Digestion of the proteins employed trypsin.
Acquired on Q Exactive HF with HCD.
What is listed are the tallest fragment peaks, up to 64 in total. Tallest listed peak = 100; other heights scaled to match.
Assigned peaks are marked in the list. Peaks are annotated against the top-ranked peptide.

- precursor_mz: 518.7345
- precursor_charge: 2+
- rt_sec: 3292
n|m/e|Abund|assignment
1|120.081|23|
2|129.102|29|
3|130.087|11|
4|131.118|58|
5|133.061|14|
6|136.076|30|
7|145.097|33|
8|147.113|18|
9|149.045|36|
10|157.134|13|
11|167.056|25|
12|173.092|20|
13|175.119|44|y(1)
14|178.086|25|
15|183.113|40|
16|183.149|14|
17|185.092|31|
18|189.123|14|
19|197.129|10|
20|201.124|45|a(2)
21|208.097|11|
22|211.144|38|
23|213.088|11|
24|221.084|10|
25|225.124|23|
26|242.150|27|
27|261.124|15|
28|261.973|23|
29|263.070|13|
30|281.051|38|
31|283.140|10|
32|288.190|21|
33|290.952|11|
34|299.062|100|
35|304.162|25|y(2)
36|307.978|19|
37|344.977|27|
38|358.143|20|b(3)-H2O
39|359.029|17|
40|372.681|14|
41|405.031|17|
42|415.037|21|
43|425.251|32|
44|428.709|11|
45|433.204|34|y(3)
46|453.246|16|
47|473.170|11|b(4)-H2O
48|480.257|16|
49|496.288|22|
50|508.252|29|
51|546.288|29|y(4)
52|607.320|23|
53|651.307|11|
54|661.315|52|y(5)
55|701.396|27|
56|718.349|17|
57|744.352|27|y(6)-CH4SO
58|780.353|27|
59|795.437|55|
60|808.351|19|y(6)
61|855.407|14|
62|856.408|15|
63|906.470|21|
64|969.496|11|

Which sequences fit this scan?
1) EVM[+15.9949]DLEER (99%)